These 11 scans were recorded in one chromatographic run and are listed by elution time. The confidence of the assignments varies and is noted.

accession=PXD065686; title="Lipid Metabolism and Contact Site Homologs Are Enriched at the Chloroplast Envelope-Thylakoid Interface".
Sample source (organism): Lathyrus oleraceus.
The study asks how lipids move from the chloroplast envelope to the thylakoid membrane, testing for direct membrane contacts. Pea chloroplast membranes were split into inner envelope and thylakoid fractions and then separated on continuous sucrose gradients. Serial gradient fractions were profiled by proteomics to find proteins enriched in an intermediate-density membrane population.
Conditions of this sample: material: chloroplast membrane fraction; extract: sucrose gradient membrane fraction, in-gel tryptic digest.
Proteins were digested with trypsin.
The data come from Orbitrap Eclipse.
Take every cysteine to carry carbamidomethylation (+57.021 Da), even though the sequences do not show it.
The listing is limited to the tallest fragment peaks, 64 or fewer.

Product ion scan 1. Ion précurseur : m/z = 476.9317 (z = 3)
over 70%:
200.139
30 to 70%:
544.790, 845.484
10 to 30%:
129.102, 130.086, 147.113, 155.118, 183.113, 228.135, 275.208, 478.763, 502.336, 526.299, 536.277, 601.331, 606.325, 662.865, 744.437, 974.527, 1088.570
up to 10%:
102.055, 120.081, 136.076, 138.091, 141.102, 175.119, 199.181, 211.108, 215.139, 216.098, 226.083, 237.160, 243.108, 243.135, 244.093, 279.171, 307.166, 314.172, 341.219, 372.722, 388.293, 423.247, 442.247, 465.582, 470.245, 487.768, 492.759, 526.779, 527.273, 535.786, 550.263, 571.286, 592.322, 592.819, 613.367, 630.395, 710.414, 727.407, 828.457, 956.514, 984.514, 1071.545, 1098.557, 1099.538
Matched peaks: 147.11 (y1+ +K); 275.21 (y2+ +K); 388.29 (y3+ +L); 502.34 (y4+ +N); 630.40 (y5+ +Q); 744.44 (y6+ +N); 372.72 (y6++); 845.48 (y7+ +T); 423.25 (y7++); 974.53 (y8+ +E); 487.77 (y8++); 1088.57 (y9+ +N); 544.79 (y9++); 601.33 (y10++ +L); 228.14 (b2+ +NL); 341.22 (b3+ +L); 129.10 (y1-H2O+); 130.09 (y1-NH3+); 613.37 (y5-NH3+); 727.41 (y6-NH3+); 828.46 (y7-NH3+); 956.51 (y8-H2O+); 478.76 (y8-H2O++); 1071.55 (y9-NH3+); 535.79 (y9-H2O++); 536.28 (y9-NH3++); 592.32 (y10-H2O++); 592.82 (y10-NH3++); 211.11 (b2-NH3+); 200.14 (a2+); 216.10 (int(TN)); 226.08 (int(NE-H2O)); 243.11 (int(NQ)); 244.09 (int(NE)); 102.06 (E immonium)
Best hit: NLLNETNQNLKK [firm, 99%]
Modifications: none
Elemental formula: C60H105N19O21
Species: Pisum sativum
Neutral mass: 1427.773 Da

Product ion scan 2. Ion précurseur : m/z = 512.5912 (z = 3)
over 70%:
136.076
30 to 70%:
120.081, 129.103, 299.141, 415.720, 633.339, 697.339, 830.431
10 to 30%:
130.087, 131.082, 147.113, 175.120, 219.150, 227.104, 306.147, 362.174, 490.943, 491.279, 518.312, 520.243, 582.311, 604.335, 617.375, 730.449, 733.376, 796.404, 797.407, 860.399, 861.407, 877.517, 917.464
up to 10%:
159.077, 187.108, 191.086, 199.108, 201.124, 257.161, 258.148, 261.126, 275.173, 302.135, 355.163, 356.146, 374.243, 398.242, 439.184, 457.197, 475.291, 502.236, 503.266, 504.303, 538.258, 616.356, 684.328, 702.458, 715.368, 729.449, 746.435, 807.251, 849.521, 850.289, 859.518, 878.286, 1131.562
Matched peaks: 147.11 (y1+ +K); 275.17 (y2+ +Q); 374.24 (y3+ +V); 475.29 (y4+ +T); 604.34 (y5+ +E); 733.38 (y6+ +E); 830.43 (y7+ +P); 415.72 (y7++); 917.46 (y8+ +S); 1131.56 (y10+ +DV); 159.08 (b2+ +SA); 306.15 (b3+ +F); 520.24 (b5+ +VD); 129.10 (y1-H2O+); 130.09 (y1-NH3+); 257.16 (y2-H2O+); 258.15 (y2-NH3+); 715.37 (y6-H2O+); 502.24 (b5-H2O+); 131.08 (a2+); 302.14 (int(DVS)); 356.15 (int(PEE)); 362.17 (int(FVD)); 457.20 (int(PEET)); 684.33 (int(PEETVQ)); 120.08 (F immonium)
Best hit: SAFVDVSPEETVQK [firm, 99%]
Modifications: none
Elemental formula: C67H106N16O25
Neutral mass: 1534.752 Da

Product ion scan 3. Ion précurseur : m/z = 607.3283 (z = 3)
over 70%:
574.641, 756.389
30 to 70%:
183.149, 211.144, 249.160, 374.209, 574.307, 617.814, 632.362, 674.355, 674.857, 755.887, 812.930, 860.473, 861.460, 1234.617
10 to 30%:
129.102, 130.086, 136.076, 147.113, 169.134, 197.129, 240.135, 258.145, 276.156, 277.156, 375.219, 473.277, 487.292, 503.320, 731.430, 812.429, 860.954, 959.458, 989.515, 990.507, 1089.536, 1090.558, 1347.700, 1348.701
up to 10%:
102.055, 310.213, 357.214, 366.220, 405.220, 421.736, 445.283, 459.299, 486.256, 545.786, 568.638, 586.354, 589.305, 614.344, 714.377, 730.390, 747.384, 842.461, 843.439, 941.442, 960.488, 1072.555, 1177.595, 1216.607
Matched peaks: 147.11 (y1+ +K); 276.16 (y2+ +E); 503.32 (y4+ +KV); 632.36 (y5+ +E); 731.43 (y6+ +V); 366.22 (y6++); 860.47 (y7+ +E); 989.52 (y8+ +E); 1090.56 (y9+ +T); 545.79 (y9++); 1177.60 (y10+ +S); 589.31 (y10++); 1234.62 (y11+ +G); 617.81 (y11++); 1347.70 (y12+ +I); 674.36 (y12++); 755.89 (y13++ +Y); 812.43 (y14++ +L); 860.95 (y15++ +P); 574.31 (y15+++); 197.13 (b2+ +VP); 310.21 (b3+ +L); 473.28 (b4+ +Y); 129.10 (y1-H2O+); 130.09 (y1-NH3+); 258.15 (y2-H2O+); 357.21 (y3-H2O+); 842.46 (y7-H2O+); 843.44 (y7-NH3+); 421.74 (y7-H2O++); 486.26 (y8-H2O++); 1072.56 (y9-H2O+); 1216.61 (y11-H2O+); 714.38 (b13-H2O++); 169.13 (a2+); 445.28 (a4+); 183.15 (int(PL-CO)); 211.14 (int(PL)); 249.16 (int(LY-CO)); 277.16 (int(LY)); 374.21 (int(PLY)); 487.29 (int(PLYI)); 102.06 (E immonium); 136.08 (Y immonium); 674.86 (y12++ M+1); 756.39 (y13++ M+1); 812.93 (y14++ M+1); 1348.70 (y12+ M+1)
Best hit: VPLYIGSTEEVEKVEK [firm, 99%]
Modifications: none
Elemental formula: C82H134N18O28
Neutral mass: 1818.963 Da

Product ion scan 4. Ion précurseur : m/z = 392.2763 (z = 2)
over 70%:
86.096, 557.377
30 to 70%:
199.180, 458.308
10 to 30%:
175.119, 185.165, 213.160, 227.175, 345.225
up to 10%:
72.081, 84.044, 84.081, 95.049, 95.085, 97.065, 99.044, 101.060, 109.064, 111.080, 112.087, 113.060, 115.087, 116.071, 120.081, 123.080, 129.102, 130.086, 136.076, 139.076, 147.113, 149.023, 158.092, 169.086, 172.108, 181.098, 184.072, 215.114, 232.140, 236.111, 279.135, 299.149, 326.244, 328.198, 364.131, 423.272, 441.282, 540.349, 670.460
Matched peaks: 175.12 (y1+ +R); 232.14 (y2+ +G); 345.23 (y3+ +L); 458.31 (y4+ +L); 557.38 (y5+ +V); 670.46 (y6+ +I); 227.18 (b2+ +LI); 326.24 (b3+ +V); 158.09 (y1-NH3+); 215.11 (y2-NH3+); 328.20 (y3-NH3+); 441.28 (y4-NH3+); 540.35 (y5-NH3+); 199.18 (a2+); 185.17 (int(IV-CO)); 213.16 (int(IV)); 72.08 (V immonium); 86.10 (L/I immonium); 112.09 (R-NH3 immonium)
Best hit: LIVLLGR [firm, 99%]
Modifications: none
Elemental formula: C37H70N10O8
Species: Pisum sativum
Neutral mass: 782.538 Da

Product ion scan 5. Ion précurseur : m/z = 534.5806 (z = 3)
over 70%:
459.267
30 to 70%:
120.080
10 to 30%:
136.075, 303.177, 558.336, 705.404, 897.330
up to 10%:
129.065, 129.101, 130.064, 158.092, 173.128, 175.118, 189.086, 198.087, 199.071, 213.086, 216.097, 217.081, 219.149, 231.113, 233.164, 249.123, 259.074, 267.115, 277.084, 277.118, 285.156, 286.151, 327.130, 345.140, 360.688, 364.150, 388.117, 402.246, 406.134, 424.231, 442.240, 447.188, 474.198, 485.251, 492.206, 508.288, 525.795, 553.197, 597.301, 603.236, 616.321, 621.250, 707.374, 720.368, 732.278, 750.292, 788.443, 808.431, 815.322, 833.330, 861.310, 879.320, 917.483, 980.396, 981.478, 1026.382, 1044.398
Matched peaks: 175.12 (y1+ +R); 303.18 (y3+ +GA); 402.25 (y4+ +V); 459.27 (y5+ +G); 558.34 (y6+ +V); 705.40 (y7+ +F); 981.48 (y9+ +EM(+15.99)); 129.07 (b2+ +AG); 216.10 (b3+ +S); 345.14 (b4+ +E); 492.21 (b5+ +F); 621.25 (b6+ +E); 750.29 (b7+ +E); 897.33 (b8+ +M(+15.99)); 1044.40 (b9+ +F); 158.09 (y1-NH3+); 286.15 (y3-NH3+); 442.24 (y5-NH3+); 788.44 (y8-CH4SO+); 917.48 (y9-CH4SO+); 198.09 (b3-H2O+); 327.13 (b4-H2O+); 474.20 (b5-H2O+); 603.24 (b6-H2O+); 732.28 (b7-H2O+); 833.33 (b8-CH4SO+); 879.32 (b8-H2O+); 980.40 (b9-CH4SO+); 1026.38 (b9-H2O+); 189.09 (int(SE-CO)); 199.07 (int(SE-H2O)); 217.08 (int(SE)); 249.12 (int(EF-CO)); 259.07 (int(EM(+15.99)-H2O)); 277.08 (int(EM(+15.99))); 277.12 (int(EF)); 285.16 (int(GVGA)); 364.15 (int(SEF)); 553.20 (int(FEEM(+15.99))); 120.08 (F immonium)
Best hit: AGSEFEEM(+15.99)FVGVGAR [firm, 99%]
Modifications: oxidation on M8
Elemental formula: C69H104N18O24S
Neutral mass: 1600.720 Da

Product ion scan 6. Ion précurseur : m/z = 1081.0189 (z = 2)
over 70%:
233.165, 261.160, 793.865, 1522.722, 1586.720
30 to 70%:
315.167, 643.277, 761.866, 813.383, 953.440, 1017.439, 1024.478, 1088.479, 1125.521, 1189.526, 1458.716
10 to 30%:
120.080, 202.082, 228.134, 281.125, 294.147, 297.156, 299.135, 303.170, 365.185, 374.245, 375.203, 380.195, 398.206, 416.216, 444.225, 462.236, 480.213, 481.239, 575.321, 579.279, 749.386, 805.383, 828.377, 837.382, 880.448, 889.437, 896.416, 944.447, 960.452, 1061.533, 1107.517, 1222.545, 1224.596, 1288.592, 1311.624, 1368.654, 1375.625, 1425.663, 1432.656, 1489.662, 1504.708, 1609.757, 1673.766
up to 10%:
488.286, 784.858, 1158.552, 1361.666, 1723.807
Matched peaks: 294.15 (y2+ +M(+15.99)K); 365.19 (y3+ +A); 480.21 (y4+ +D); 643.28 (y5+ +Y); 813.38 (y7+ +GI); 1017.44 (y9+ +GM(+15.99)); 1088.48 (y10+ +A); 1189.53 (y11+ +T); 1288.59 (y12+ +V); 1375.63 (y13+ +S); 1432.66 (y14+ +G); 1489.66 (y15+ +G); 1586.72 (y16+ +P); 793.87 (y16++); 1673.77 (y17+ +S); 837.38 (y17++); 1024.48 (y20++ +FIN); 261.16 (b2+ +LF); 374.25 (b3+ +I); 488.29 (b4+ +N); 575.32 (b5+ +S); 416.22 (y4-CH4SO+); 579.28 (y5-CH4SO+); 749.39 (y7-CH4SO+); 896.42 (y8-CH4SO+); 953.44 (y9-CH4SO+); 1125.52 (y11-CH4SO+); 1224.60 (y12-CH4SO+); 1311.62 (y13-CH4SO+); 1368.65 (y14-CH4SO+); 1425.66 (y15-CH4SO+); 1522.72 (y16-CH4SO+); 761.87 (y16-CH4SO++); 784.86 (y16-H2O++); 1609.76 (y17-CH4SO+); 805.38 (y17-CH4SO++); 828.38 (y17-H2O++); 1723.81 (y18-CH4SO+); 233.17 (a2+); 202.08 (int(NS)); 228.13 (int(IN)); 281.13 (int(NSP-H2O)); 297.16 (int(INS-H2O)); 299.14 (int(NSP)); 315.17 (int(INS)); 375.20 (int(FIN)); 398.21 (int(PGGSV)); 462.24 (int(FINS)); 120.08 (F immonium)
Best hit: LFINSPGGSVTAGM(+15.99)GIYDAM(+15.99)K [firm, 99%]
Modifications: oxidation on M14 and oxidation on M20
Elemental formula: C94H149N23O31S2
Neutral mass: 2160.023 Da

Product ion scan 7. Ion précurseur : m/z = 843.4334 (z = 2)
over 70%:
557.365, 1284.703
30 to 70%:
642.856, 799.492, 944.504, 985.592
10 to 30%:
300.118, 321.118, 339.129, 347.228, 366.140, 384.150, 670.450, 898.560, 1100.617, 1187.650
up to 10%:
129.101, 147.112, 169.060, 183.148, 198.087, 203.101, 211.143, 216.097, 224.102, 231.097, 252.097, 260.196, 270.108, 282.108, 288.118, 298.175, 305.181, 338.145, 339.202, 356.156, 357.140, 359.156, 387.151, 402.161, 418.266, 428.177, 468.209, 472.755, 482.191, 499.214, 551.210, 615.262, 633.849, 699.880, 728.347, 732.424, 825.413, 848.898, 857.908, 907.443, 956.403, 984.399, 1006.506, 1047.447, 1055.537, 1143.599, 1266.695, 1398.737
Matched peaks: 147.11 (y1+ +K); 260.20 (y2+ +L); 347.23 (y3+ +S); 557.37 (y5+ +PL); 670.45 (y6+ +L); 799.49 (y7+ +E); 898.56 (y8+ +V); 985.59 (y9+ +S); 1100.62 (y10+ +D); 1187.65 (y11+ +S); 1284.70 (y12+ +P); 642.86 (y12++); 1398.74 (y13+ +N); 699.88 (y13++); 288.12 (b3+ +EGT); 402.16 (b4+ +N); 499.21 (b5+ +P); 129.10 (y1-H2O+); 1266.70 (y12-H2O+); 633.85 (y12-H2O++); 169.06 (b2-H2O+); 270.11 (b3-H2O+); 384.15 (b4-H2O+); 482.19 (b5-NH3+); 183.15 (int(LP-CO)); 198.09 (int(TN-H2O)); 211.14 (int(LP)); 216.10 (int(TN)); 282.11 (int(PSD-H2O)); 298.18 (int(PLS)); 300.12 (int(PSD)); 387.15 (int(PSDS)); 615.26 (int(PSDSVE))
Best hit: EGTNPSDSVELPLSLK [firm, 99%]
Modifications: none
Elemental formula: C72H120N18O28
Species: Pisum sativum
Neutral mass: 1684.852 Da

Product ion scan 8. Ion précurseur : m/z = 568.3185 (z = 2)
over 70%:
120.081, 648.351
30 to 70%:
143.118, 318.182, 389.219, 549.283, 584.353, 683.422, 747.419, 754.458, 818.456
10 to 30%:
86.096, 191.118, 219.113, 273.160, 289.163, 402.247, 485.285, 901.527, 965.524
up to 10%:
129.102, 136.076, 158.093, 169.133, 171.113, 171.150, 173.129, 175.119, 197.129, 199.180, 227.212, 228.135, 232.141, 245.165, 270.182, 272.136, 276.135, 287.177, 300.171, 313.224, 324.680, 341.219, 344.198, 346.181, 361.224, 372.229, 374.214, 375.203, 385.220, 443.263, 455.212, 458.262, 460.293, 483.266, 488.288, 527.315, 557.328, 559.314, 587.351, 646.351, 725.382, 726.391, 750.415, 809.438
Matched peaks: 175.12 (y1+ +R); 232.14 (y2+ +G); 289.16 (y3+ +G); 402.25 (y4+ +I); 549.28 (y5+ +M(+15.99)); 648.35 (y6+ +V); 324.68 (y6++); 747.42 (y7+ +V); 374.21 (y7++); 818.46 (y8+ +A); 965.52 (y9+ +F); 483.27 (y9++); 171.11 (b2+ +GL); 318.18 (b3+ +F); 389.22 (b4+ +A); 488.29 (b5+ +V); 587.35 (b6+ +V); 158.09 (y1-NH3+); 272.14 (y3-NH3+); 385.22 (y4-NH3+); 485.29 (y5-CH4SO+); 584.35 (y6-CH4SO+); 683.42 (y7-CH4SO+); 754.46 (y8-CH4SO+); 901.53 (y9-CH4SO+); 300.17 (b3-H2O+); 143.12 (a2+); 361.22 (a4+); 460.29 (a5+); 559.31 (prec-H2O++); 191.12 (int(FA-CO)); 219.11 (int(FA)); 228.14 (int(IGG)); 270.18 (int(AVV)); 346.18 (int(VVM(+15.99))); 86.10 (L/I immonium); 120.08 (F immonium)
Best hit: GLFAVVM(+15.99)IGGR [firm, 99%]
Modifications: oxidation on M7
Elemental formula: C51H86N14O13S
Species: Pisum sativum
Neutral mass: 1134.622 Da

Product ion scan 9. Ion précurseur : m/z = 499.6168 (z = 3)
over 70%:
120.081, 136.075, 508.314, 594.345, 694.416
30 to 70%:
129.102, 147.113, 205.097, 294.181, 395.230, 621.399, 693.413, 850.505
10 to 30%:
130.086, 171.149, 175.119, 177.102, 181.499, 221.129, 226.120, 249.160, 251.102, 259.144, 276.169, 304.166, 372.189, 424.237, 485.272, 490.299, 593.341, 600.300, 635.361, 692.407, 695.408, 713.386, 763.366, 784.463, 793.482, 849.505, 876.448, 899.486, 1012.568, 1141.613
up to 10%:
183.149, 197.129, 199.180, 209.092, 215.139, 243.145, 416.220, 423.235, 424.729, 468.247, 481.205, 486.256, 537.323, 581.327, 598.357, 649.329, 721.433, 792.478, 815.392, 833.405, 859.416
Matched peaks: 147.11 (y1+ +K); 294.18 (y2+ +F); 395.23 (y3+ +T); 508.31 (y4+ +L); 621.40 (y5+ +I); 784.46 (y6+ +Y); 899.49 (y7+ +D); 1012.57 (y8+ +L); 1141.61 (y9+ +E); 635.36 (y10++ +K); 485.27 (b4+); 598.36 (b5+ +L); 713.39 (b6+ +D); 876.45 (b7+ +Y); 129.10 (y1-H2O+); 130.09 (y1-NH3+); 490.30 (y4-H2O+); 468.25 (b4-NH3+); 581.33 (b5-NH3+); 859.42 (b7-NH3+); 197.13 (int(LT-H2O)); 215.14 (int(LT)); 243.15 (int(NK)); 372.19 (int(NKE)); 486.26 (int(KELD)); 120.08 (F immonium); 136.08 (Y immonium)
Best hit: LNKELDYILTFK [firm, 99%]
Modifications: none
Elemental formula: C71H113N15O20
Neutral mass: 1495.829 Da
Apparently also in the isolation window: FGVVGLFTR, charge 2, m/z 498.29; its peaks: 175.12 (y1+); 205.10 (b2+); 276.17 (y2+); 304.17 (b3+); 423.24 (y3+); 593.34 (y5+); 692.41 (y6+)

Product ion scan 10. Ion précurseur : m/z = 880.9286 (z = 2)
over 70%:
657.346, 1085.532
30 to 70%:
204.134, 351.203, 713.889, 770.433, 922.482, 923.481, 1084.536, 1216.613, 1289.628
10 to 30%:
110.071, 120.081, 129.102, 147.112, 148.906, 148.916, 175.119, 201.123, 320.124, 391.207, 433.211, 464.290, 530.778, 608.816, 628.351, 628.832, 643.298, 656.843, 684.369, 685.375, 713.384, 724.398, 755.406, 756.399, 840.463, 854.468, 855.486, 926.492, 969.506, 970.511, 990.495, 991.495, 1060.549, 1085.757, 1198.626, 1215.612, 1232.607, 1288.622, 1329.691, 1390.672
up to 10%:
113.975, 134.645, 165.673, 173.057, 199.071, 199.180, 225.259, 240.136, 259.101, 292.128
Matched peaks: no ion series assigned
Best hit: unidentified
Neutral mass: 1759.843 Da

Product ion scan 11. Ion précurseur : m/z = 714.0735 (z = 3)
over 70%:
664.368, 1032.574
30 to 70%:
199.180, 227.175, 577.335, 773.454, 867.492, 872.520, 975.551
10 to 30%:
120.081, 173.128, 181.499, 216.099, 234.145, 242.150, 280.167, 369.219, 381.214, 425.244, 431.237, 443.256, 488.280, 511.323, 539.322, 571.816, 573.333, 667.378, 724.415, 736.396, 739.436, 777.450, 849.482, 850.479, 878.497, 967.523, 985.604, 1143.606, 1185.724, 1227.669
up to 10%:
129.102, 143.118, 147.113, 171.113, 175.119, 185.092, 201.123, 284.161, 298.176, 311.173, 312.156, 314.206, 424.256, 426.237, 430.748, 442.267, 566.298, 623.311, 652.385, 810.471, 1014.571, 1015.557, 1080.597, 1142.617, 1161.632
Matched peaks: 147.11 (y1+ +K); 234.15 (y2+ +S); 381.21 (y3+ +F); 577.34 (y5+ +PV); 664.37 (y6+ +S); 777.45 (y7+ +I); 878.50 (y8+ +T); 975.55 (y9+ +P); 488.28 (y9++); 1032.57 (y10+ +G); 227.18 (b2+ +IL); 314.21 (b3+ +S); 442.27 (b4+ +Q); 539.32 (b5+ +P); 739.44 (b7+ +SL); 810.47 (b8+ +A); 867.49 (b9+ +G); 129.10 (y1-H2O+); 280.17 (y5-H2O++); 430.75 (y8-H2O++); 431.24 (y8-NH3++); 1014.57 (y10-H2O+); 1142.62 (y11-H2O+); 1143.61 (y11-NH3+); 571.82 (y11-H2O++); 424.26 (b4-H2O+); 425.24 (b4-NH3+); 849.48 (b9-H2O+); 199.18 (a2+); 511.32 (a5+); 143.12 (int(GL-CO)); 171.11 (int(GL)); 173.13 (int(LS-CO)); 185.09 (int(PS)); 201.12 (int(LS)); 216.10 (int(SQ)); 242.15 (int(LQ)); 284.16 (int(SPV)); 298.18 (int(PSL)); 426.24 (int(LSQP)); 120.08 (F immonium)
Best hit: ILSQPSLAGLQGPTISPVFSK [firm, 99%]
Modifications: none
Elemental formula: C98H162N24O29
Species: Pisum sativum
Neutral mass: 2139.199 Da
Apparently also in the isolation window: IESILVSLPLTSR, charge 2, m/z 714.43; its peaks: 175.12 (y1+); 573.33 (y5+); 773.45 (y7+); 872.52 (y8+); 985.60 (y9+); 1185.72 (y11+)